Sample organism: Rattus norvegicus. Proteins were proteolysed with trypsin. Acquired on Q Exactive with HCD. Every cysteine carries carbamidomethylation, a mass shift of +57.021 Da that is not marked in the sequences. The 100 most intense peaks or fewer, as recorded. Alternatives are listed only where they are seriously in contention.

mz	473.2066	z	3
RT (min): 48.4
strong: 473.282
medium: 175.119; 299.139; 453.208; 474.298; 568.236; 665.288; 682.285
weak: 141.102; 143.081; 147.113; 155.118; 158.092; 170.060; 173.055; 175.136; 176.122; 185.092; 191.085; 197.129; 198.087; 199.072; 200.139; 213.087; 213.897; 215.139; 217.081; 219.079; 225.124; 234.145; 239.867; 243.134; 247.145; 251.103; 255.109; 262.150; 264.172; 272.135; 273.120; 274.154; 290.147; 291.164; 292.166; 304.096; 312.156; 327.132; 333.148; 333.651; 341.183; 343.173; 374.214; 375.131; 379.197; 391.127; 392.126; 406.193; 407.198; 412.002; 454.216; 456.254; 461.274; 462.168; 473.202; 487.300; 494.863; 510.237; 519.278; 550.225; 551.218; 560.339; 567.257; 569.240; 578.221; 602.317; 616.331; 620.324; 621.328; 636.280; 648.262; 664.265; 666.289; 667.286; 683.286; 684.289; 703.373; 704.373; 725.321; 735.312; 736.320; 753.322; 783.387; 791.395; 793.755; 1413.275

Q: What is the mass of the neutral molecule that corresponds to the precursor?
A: With 1.00728 as the proton mass, (m/z − 1.00728) × 3 = 1416.598 Da.

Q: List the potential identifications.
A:
- KYSMGDAPDYDR (very high, 99%)

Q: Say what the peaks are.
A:
175.119	y1
290.147	y2
453.208	y3
568.236	y4
665.288	y5
333.148	y5^2
736.320	y6
379.197	b3
510.237	b4
567.257	b5
682.285	b6
753.322	b7
158.092	y1-17
272.135	y2-18
273.120	y2-17
550.225	y4-18
648.262	y5-17
274.154	b2-18
735.312	b7-18
264.172	a2
173.055	int. GD
185.092	int. PD-28
191.085	int. SM-28
213.087	int. PD
219.079	int. SM
251.103	int. YS
304.096	int. MGD
375.131	int. MGDA
391.127	int. SMGD
176.122	y1 13C
333.651	y5^2 13C
454.216	y3 13C
569.240	y4 13C
666.289	y5 13C
667.286	y5 13C2
683.286	b6 13C
684.289	b6 13C2

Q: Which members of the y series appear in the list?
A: y1, y2, y3, y4, y5 and y6.

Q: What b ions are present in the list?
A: b3, b4, b5, b6 and b7.

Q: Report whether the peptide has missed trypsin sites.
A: No cut occurred after K1, so the count is 1.